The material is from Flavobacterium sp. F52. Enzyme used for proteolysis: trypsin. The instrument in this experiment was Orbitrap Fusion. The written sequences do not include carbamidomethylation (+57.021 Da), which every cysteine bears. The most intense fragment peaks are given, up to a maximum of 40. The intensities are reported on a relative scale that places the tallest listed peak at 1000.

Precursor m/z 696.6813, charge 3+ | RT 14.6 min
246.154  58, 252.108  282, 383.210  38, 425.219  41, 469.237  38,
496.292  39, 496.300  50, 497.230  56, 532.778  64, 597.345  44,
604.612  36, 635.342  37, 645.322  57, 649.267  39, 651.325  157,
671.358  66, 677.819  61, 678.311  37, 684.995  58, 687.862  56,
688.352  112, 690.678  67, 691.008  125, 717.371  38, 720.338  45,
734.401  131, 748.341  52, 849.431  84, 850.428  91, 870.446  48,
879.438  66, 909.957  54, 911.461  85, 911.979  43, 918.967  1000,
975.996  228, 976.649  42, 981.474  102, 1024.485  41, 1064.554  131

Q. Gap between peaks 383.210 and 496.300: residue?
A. Gap of 113.090 observed, consistent with residue mass 113.084 for leucine or isoleucine (L/I).

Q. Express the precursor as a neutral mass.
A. 2087.022 Da, from (m/z − 1.00728) × 3.

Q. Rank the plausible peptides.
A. HNPGENVYISKDHTLHAR - very strong, 99%

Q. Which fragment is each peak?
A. y2 = 246.15, b2 = 252.11, y3 = 383.21, y7^2 = 425.22, y4 = 496.30, y9^2 = 532.78, y5 = 597.35, b6 = 649.27, b12^2 = 677.82, p-H2O^3 = 690.68, p-NH3^3 = 691.01, y6-NH3 = 717.37, a7 = 720.34, y6 = 734.40, b7 = 748.34, y7 = 849.43, y7+i = 850.43, y15^2 = 870.45, y16-H2O^2 = 909.96, y16^2 = 918.97, y17^2 = 976.00, b9 = 1024.49, y9 = 1064.55

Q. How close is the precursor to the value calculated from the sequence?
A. A theoretical m/z of 696.6838 puts the error at -3.6 ppm.

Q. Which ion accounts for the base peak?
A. m/z 918.967 represents y16^2, namely the last 16 residues (PGENVYISKDHTLHAR), charge 2+.

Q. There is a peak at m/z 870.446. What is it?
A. mz=870.446; ion=y15^2; description=the last 15 residues (GENVYISKDHTLHAR), charge 2+